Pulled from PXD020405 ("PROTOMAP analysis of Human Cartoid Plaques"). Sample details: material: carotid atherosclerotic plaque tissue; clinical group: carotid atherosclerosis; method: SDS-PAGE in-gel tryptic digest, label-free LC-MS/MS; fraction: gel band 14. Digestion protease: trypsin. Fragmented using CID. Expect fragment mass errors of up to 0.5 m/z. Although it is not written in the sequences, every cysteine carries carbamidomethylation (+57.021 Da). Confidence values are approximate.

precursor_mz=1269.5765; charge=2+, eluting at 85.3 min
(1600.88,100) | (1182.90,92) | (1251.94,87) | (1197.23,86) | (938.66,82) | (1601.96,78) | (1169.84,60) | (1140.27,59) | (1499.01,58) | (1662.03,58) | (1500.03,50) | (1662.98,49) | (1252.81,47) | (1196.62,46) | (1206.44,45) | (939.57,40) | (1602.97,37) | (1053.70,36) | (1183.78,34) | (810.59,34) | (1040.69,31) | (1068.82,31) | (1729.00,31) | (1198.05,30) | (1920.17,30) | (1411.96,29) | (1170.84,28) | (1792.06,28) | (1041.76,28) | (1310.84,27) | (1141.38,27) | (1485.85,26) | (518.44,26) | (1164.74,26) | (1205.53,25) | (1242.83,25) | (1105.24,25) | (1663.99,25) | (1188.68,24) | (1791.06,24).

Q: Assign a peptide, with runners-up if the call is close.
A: SLMASEEEYSTKEDKYEEEIK (prob. 0.99)

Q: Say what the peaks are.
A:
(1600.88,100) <b(14)> | (1182.90,92) <y(9)> | (1251.94,87) <unknown> | (1197.23,86) <unknown> | (938.66,82) <y(7)> | (1601.96,78) <b(14) 13C> | (1169.84,60) <y(19)++> | (1140.27,59) <b(19)++> | (1499.01,58) <y(12)> | (1662.03,58) <y(13)> | (1500.03,50) <y(12) 13C> | (1662.98,49) <y(13) 13C> | (1252.81,47) <unknown> | (1196.62,46) <unknown> | (1206.44,45) <unknown> | (939.57,40) <y(7) 13C> | (1602.97,37) <unknown> | (1053.70,36) <y(8)> | (1183.78,34) <y(9) 13C> | (810.59,34) <y(6)> | (1040.69,31) <b(9)> | (1068.82,31) <y(17)++> | (1729.00,31) <b(15)> | (1198.05,30) <unknown> | (1920.17,30) <y(15)> | (1411.96,29) <y(11)> | (1170.84,28) <unknown> | (1792.06,28) <y(14) 13C> | (1041.76,28) <unknown> | (1310.84,27) <y(10)> | (1141.38,27) <unknown> | (1485.85,26) <b(13)> | (518.44,26) <y(4)> | (1164.74,26) <y(9)-H2O> | (1205.53,25) <unknown> | (1242.83,25) <unknown> | (1105.24,25) <unknown> | (1663.99,25) <unknown> | (1188.68,24) <unknown> | (1791.06,24) <y(14)>.

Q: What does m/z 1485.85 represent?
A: m/z 1485.85 corresponds to b(13), i.e. the first 13 residues (SLMASEEEYSTKE), charge 1+.

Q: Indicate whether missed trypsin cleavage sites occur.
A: Cleavage did not occur after K12 and K15; the total is 2.

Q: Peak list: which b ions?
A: b9, b13, b14, b15 and b19.

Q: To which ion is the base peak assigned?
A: m/z 1600.88 corresponds to b(14), i.e. the first 14 residues (SLMASEEEYSTKED), charge 1+.